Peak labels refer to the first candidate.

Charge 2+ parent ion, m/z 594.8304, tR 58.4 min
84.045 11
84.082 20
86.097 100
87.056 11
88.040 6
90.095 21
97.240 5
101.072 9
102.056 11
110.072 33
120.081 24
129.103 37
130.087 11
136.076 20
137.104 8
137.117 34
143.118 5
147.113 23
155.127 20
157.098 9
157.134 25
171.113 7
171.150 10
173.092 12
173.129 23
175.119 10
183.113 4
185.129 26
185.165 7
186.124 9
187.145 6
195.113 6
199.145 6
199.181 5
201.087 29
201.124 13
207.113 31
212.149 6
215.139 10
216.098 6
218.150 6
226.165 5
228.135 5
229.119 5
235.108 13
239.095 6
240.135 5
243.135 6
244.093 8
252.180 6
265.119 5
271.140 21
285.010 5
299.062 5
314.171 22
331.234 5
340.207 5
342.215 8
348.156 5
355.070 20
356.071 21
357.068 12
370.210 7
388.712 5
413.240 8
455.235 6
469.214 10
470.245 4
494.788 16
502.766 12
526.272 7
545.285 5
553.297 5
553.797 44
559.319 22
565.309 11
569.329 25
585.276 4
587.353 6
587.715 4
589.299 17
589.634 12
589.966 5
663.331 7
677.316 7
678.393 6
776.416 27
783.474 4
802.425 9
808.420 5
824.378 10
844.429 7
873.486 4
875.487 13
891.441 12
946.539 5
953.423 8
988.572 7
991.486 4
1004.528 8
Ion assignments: {"147.113": "y_1+ +K", "218.150": "y_2+ +A", "331.234": "y_3+ +L", "776.416": "y_7+", "388.712": "y_7++", "875.487": "y_8+ +V", "988.572": "y_9+ +L", "494.788": "y_9++", "201.087": "b_2+ +AE", "314.171": "b_3+ +L", "413.240": "b_4+ +V", "129.103": "y_1-H2O+", "130.087": "y_1-NH3+", "201.124": "y_2-NH3+", "173.092": "a_2+", "84.045": "Imm-E-H2O", "84.082": "Imm-K-NH3", "86.097": "Imm-L/I", "88.040": "Imm-D", "102.056": "Imm-E"}
Match: AELVSKDDLAK
Confidence: 0.99
Modified residues: none
Neutral mass: 1187.646 Da
Cleavage: one end was not made by the enzyme
Order taken from the database: A1-E2, S5-D8

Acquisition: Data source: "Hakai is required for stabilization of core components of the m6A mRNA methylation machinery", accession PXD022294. Biological source: Drosophila melanogaster. Sample conditions: strain: S2R+; material: cells; silac mix: Hakai knockdown (heavy) vs lacZ control knockdown (light), forward. The peptides come from proteins digested with trypsin. Fragmentation was carried out by HCD, with Q Exactive Plus as the instrument.